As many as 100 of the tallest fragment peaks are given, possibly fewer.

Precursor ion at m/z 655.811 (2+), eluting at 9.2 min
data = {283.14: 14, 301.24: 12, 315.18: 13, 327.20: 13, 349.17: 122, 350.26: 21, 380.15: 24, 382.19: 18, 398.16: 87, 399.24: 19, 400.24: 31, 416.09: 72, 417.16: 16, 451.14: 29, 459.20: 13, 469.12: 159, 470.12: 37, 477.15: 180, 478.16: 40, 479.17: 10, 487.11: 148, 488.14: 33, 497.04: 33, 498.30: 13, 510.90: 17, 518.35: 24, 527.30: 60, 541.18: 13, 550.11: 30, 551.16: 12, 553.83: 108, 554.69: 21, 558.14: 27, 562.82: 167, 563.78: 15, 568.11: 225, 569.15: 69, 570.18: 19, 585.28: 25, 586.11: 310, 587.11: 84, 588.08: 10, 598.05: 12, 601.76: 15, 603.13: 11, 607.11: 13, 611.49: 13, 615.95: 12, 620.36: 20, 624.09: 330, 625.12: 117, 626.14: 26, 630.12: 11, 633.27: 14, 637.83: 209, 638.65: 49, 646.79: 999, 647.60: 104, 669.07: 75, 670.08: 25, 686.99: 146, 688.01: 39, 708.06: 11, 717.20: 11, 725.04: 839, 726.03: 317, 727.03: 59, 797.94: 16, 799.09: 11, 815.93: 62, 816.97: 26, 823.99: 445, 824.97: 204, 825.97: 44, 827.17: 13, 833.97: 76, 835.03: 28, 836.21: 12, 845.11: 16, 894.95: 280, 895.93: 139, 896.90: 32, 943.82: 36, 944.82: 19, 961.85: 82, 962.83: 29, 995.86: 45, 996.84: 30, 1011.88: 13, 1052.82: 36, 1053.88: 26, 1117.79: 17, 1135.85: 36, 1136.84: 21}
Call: ADAGTAVTFQC[Propionamide]R - very strong
PTMs: propionamide on C11
Molecular formula: C54H87N17O19S
Intensity explained: 71%
Bonds covered: 7 of 11
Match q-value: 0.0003
Species: Homo sapiens
Neutral mass: 1309.607 Da
Order not shown by the fragments: A1-D2, A3-T5, C11-R12
Assignments:
- precursor-H2O++, 646.79
- y5, 725.04
- y6, 823.99
- y4, 624.09
- y5 iso1, 726.03
- b7, 586.11
- b7-H2O, 568.11
- y6 iso1, 824.97
- y3, 477.15
- y10++, 562.82
- b6-H2O, 469.12
- b6, 487.11
- b8, 686.99
- y2, 349.17
- y4 iso1, 625.12
- y10-H2O++, 553.83
- b5-H2O, 398.16
- b7 iso1, 587.11
- b8-H2O, 669.07
- b5, 416.09
- b7-H2O iso1, 569.15
- y3 iso1, 478.16
- b8 iso1, 688.01
- b6-H2O iso1, 470.12
- b6 iso1, 488.14
- a7, 558.14
- b8-H2O iso1, 670.08
- y2 iso1, 350.26
- b5-H2O iso1, 399.24
- b5 iso1, 417.16

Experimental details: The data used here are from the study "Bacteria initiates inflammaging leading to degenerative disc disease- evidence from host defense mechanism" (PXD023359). The material is from Homo sapiens. Conditions of this sample: clinical group: normal disc. The peptides come from proteins digested with trypsin. MS2 spectra: CID, acquired on LTQ Orbitrap Velos. Fragment m/z values are accurate only to about 0.5.